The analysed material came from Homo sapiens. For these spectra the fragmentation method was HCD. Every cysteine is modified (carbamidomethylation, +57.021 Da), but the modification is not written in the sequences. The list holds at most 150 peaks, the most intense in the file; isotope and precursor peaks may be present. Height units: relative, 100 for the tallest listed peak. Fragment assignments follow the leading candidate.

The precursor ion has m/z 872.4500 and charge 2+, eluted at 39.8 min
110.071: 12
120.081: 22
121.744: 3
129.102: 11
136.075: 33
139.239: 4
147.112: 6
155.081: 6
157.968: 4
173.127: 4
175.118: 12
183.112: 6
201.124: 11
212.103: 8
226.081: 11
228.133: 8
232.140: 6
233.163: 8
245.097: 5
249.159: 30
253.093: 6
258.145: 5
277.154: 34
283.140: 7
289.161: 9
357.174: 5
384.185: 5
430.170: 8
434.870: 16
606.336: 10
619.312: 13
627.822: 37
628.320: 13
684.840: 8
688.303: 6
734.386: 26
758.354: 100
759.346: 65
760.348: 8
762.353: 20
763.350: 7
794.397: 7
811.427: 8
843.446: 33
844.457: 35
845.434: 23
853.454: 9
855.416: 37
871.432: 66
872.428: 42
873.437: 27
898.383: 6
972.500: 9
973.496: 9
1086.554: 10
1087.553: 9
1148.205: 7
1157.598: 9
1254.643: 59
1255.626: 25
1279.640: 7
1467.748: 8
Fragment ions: 175.118 [y1] | 232.140 [y2] | 289.161 [y3] | 606.336 [y6] | 734.386 [y7] | 972.500 [y9] | 1086.554 [y10] | 1157.598 [y11] | 1254.643 [y12] | 627.822 [y12(2+)] | 684.840 [y13(2+)] | 1467.748 [y14] | 277.154 [b2] | 619.312 [y12-NH3(2+)] | 249.159 [a2] | 228.133 [internal-AVG] | 283.140 [internal-NPA] | 384.185 [internal-PANT] | 110.071 [imm H] | 120.081 [imm F] | 136.075 [imm Y] | 628.320 [y12(2+) isotope] | 973.496 [y9 isotope] | 1087.553 [y10 isotope]
Candidate: IYVNPANTHQFAVGGR (99%)
Modified residues: none
Chemical formula: C78H118N24O22
Bond coverage: 11 of 15
From protein: DDB1- and CUL4-associated factor 8 (DCAF8, Q5TAQ9)
Residues: 337-352
Neutral mass: 1742.885 Da